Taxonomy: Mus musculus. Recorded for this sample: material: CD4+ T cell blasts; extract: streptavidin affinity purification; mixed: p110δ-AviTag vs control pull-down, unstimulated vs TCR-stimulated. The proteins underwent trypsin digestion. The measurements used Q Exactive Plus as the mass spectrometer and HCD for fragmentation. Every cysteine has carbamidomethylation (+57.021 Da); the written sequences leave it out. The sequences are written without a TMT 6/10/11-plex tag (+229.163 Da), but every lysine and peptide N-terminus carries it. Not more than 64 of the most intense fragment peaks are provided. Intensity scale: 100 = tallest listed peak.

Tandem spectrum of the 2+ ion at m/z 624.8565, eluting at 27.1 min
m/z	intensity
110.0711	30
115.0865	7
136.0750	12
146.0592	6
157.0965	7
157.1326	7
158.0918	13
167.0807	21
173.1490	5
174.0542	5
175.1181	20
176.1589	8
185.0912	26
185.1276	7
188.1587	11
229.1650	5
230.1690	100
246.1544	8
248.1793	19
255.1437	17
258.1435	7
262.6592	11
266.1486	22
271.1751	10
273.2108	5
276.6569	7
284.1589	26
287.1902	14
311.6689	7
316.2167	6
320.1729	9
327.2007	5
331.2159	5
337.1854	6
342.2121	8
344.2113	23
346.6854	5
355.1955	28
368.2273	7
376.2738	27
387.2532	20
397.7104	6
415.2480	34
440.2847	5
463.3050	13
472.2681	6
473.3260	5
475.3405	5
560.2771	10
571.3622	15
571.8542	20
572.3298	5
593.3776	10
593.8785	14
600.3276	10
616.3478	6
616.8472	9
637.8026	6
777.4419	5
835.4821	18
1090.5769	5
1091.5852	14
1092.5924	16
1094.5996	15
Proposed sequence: NQGAWSK
Est. probability: 0.90
PTMs: only the fixed ones | Formula: C50[13C]8H91N13[15N]2O15 | Precursor error: -3.5 ppm | Share of listed intensity explained: 25% | Bond coverage: 5 of 6 | From protein: Transcription termination factor 1 (Ttf1, Q62187) | Protein's organism: Mus musculus | Order not fixed by the main ion series: G3-A4
Fragment assignments: y1 (376.2738), y2 (463.3050), y5 (777.4419), b1 (344.2113), b2 (472.2681), b4 (600.3276), a1 (316.2167), a4 (572.3298), precursor-NH3^2+ (616.3478), whole tag (230.1690), precursor-NH3^2+ M+1 (616.8472)